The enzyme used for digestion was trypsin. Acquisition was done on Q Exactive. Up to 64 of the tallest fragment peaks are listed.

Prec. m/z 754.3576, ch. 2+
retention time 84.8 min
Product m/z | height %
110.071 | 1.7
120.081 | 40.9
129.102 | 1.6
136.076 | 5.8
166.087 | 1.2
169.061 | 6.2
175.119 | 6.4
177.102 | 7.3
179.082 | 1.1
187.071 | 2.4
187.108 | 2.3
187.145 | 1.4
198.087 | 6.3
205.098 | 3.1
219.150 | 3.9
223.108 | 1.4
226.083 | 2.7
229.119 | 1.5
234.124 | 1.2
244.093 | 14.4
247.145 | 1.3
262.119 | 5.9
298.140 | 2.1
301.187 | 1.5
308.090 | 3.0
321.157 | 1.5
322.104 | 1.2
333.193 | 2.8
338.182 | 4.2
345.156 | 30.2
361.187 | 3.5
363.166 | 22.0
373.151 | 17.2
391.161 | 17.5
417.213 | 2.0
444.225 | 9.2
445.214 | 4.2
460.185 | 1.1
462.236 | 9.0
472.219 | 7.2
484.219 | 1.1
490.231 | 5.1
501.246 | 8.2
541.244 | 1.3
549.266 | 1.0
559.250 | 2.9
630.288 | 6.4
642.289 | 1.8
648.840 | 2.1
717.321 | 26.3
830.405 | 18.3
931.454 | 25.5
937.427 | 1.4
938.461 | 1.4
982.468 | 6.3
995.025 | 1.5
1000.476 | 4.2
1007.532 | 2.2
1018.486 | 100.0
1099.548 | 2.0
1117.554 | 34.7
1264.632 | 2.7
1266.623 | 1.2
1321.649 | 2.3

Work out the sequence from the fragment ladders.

A precursor at m/z 754.3576 with charge 2+ means a neutral mass of 1506.701 Da.

y ladder from the C-terminus, baseline water + proton = 19.018:
y1 175.119: +156.101 = R
y2 338.182: +163.063 = Y
y3 501.246: +163.064 = Y
y4 630.288: +129.042 = E
y5 717.321: +87.033 = S
y6 830.405: +113.084 = L/I
y7 931.454: +101.049 = T
y8 1018.486: +87.032 = S
y9 1117.554: +99.068 = V
y10 1264.632: +147.078 = F
y11 1321.649: +57.017 = G
From the final y ion to the whole peptide (MH+): 186.06 = a gap that may be A + D, or E + G (this step gives no order)

b ions: N-terminus first, starting mass one proton (1.007):
b 187.071: +186.064 = a gap that may be W, or A + D, or E + G (this step gives no order)
b 244.093: +57.022 = G
b 391.161: +147.068 = F
b 490.231: +99.070 = V

What the steps support is <186.064>GFVSTLSEYYR; they leave the rest open. Any L could be I.

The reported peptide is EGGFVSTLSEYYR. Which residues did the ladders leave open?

186.064 = EG (calculated 186.064)
The whole peptide comes to 1506.699 Da, against 1506.701 measured.

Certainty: confident
Labelled peaks: {"y1": 175.119, "y2": 338.182, "y3": 501.246, "y4": 630.288, "y5": 717.321, "y6": 830.405, "y7": 931.454, "y8": 1018.486, "y9": 1117.554, "y10": 1264.632, "y11": 1321.649, "b2": 187.071, "b3": 244.093, "b4": 391.161, "b5": 490.231, "y2-17": 321.157, "y3-17": 484.219, "y8-18": 1000.476, "y9-18": 1099.548, "b2-18": 169.061, "b3-18": 226.083, "b4-18": 373.151, "b5-18": 472.219, "b6-18": 559.250, "a4": 363.166, "a5": 462.236, "internal GF-28": 177.102, "internal VS": 187.108, "internal GF": 205.098, "internal FV-28": 219.150, "internal FV": 247.145, "internal GGF": 262.119, "internal GGFV": 361.187, "imm. F": 120.081, "imm. Y": 136.076}